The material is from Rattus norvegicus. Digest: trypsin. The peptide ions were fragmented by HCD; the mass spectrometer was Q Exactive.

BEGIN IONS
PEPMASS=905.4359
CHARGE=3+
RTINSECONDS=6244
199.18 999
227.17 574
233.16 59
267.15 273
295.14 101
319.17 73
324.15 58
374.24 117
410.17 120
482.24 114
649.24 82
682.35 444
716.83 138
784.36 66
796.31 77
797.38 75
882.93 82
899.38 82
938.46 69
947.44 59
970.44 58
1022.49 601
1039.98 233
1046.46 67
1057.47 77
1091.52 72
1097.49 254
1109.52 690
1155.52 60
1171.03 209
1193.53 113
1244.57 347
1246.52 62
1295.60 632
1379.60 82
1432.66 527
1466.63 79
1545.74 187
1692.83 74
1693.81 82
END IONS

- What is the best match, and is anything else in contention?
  {"LIFFDGEEAFLHWSPQDSLYGSR": "near certain, 99%"}

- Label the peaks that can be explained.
  199.18 is a2; 227.17 is b2; 267.15 is internal FF-CO; 295.14 is internal FF; 319.17 is y3; 324.15 is internal HW; 374.24 is b3; 410.17 is internal FFD; 482.24 is y4; 682.35 is y6; 716.83 is y12++; 797.38 is y7; 1022.49 is b9; 1039.98 is y18++; 1097.49 is y19++; 1109.52 is y10; 1171.03 is y20++; 1244.57 is y21++; 1295.60 is y11; 1432.66 is y12; 1545.74 is y13

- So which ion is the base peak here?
  The ion a2 accounts for m/z 199.18: the first 2 residues (LI), charge 1+, minus CO.